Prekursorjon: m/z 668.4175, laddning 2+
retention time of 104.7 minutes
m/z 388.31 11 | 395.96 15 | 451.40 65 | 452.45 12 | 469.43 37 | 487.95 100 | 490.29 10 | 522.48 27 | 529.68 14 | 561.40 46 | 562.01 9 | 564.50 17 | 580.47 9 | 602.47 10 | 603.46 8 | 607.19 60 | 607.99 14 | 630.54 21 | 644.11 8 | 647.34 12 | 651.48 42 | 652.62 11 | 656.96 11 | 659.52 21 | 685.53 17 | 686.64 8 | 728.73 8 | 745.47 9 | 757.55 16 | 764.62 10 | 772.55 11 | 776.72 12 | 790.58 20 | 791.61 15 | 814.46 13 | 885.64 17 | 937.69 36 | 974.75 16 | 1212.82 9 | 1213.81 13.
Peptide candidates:
#1 TLFPLIEAK[TMTpro]	99%
PTMs: a TMTpro tag on K9 | Calculated monoisotopic mass: 1334.8134 Da | Mass error: +5.2 ppm | Cleavages seen: 6 of 8 | Species: Homo sapiens | Residues the ladder does not order: T1-L2, P4-L5
What each peak is: 451.40: y1 | 452.45: y1 13C | 487.95: y6²⁺ | 522.48: y2 | 561.40: y7²⁺ | 651.48: y3 | 652.62: y3 13C | 659.52: parent-H2O²⁺ | 685.53: b6 | 686.64: b6 13C | 764.62: y4 | 814.46: b7 | 885.64: b8 | 974.75: y6

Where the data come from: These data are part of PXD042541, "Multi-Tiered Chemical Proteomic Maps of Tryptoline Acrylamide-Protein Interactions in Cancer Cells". Source species: Homo sapiens. Experimental condition: strain: Ramos; material: cells. The protease used was trypsin. Frag. method: CID. Fragment tolerance: 0.5 m/z.